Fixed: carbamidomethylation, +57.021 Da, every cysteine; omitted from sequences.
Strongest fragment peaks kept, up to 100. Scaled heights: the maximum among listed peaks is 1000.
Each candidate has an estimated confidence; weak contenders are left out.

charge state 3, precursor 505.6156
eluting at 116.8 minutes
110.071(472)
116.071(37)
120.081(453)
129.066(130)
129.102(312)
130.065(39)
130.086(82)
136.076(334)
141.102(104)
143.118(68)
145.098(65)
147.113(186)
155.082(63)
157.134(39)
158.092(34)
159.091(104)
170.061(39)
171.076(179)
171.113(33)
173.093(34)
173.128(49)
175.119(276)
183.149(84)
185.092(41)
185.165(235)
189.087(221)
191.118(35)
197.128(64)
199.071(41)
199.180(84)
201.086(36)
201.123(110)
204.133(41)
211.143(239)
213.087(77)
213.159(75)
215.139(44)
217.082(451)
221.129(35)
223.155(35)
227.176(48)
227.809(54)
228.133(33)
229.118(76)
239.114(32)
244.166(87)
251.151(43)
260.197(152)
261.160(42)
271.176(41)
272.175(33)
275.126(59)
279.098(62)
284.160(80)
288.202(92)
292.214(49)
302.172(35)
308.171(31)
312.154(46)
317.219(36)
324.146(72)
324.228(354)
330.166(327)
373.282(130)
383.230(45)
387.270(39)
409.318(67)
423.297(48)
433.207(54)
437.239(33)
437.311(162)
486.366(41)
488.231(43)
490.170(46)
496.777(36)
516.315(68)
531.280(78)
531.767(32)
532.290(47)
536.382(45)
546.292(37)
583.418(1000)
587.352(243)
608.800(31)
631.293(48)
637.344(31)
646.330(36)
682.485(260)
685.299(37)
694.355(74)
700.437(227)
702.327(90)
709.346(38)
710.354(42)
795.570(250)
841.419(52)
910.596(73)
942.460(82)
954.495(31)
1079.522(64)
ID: IVSCGNAIIAEVLR - 90%
Theoretical neutral mass: 1513.8286 Da | Cleavages seen: 9 of 13 | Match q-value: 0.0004 | Taxon: Mus musculus | Measured neutral mass: 1513.825 Da | Order taken from the database: I1-V2, S3-N6
Peak identities: 175.119 -> y1, 587.352 -> y5, 185.165 -> a2, 700.437 -> y6, 288.202 -> y2, 702.327 -> b7, 213.159 -> b2, 516.315 -> y4, 631.293 -> b6, 271.176 -> y2-NH3, 387.270 -> y3, 685.299 -> b7-NH3, 158.092 -> y1-NH3
Further peaks fit a co-eluting peptide: TDLVPLLLK/2 at m/z 506.33, with 147.113 -> y1, 217.082 -> b2, 260.197 -> y2, 330.166 -> b3, 373.282 -> y3, 486.366 -> y4, 583.418 -> y5, 682.485 -> y6, 795.570 -> y7, 910.596 -> y8

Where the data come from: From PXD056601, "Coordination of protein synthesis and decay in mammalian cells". The sample was taken from Mus musculus. The digesting enzyme was trypsin. Fragmentation: HCD; instrument: Orbitrap Exploris 480.